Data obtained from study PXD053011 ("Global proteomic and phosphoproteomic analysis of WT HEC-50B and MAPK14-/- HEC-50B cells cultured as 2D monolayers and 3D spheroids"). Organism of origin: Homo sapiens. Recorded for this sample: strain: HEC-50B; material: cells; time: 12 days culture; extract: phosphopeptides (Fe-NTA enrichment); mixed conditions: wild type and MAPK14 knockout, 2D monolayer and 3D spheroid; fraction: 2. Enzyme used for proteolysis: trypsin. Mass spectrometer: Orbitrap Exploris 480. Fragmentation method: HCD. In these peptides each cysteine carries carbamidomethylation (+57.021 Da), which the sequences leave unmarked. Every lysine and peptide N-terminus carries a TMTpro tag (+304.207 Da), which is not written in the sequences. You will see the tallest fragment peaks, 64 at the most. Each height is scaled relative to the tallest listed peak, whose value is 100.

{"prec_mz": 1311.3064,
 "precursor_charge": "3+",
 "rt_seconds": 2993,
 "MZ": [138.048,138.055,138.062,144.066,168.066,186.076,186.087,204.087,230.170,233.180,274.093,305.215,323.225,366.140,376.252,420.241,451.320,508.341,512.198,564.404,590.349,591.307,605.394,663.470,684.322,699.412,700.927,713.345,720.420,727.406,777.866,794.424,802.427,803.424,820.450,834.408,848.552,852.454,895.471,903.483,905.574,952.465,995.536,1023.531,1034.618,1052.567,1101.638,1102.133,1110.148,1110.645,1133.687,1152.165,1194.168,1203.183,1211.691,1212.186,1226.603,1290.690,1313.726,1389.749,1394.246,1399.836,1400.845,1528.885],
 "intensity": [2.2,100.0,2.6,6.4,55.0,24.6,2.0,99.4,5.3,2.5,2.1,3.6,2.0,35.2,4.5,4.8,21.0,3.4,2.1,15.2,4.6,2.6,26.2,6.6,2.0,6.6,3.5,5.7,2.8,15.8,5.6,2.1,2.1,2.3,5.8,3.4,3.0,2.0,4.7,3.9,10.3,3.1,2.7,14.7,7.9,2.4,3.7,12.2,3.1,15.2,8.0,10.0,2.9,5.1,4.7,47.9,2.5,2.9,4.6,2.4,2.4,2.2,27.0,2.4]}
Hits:
  ANTTQPGIVEGGQVLK carrying about 1712 Da of N-glycan of unsettled composition, probability 0.90
Observed mass: 3930.897 Da
Ions assigned: HexNAc fragment 138.055 | HexNAc fragment 144.066 | HexNAc-2H2O 168.066 | HexNAc-H2O 186.076 | int(GQ) 186.087 | HexNAc 204.087 | cleaved tag 305.215 | HexHexNAc 366.140 | b1+ 376.252 | y1+ 451.320 | HexHexNAcFuc 512.198 | y2+ 564.404 | y3+ 663.470 | y11++ 700.927 | b5-NH3+ 803.424 | b5+ 820.450 | y5+ 848.552 | y6+ 905.574 | y7+ 1034.618 | Y0++ 1110.645 | y8+ 1133.687 | Y1++ 1212.186 | Y2++ 1313.726 | y11+ 1400.845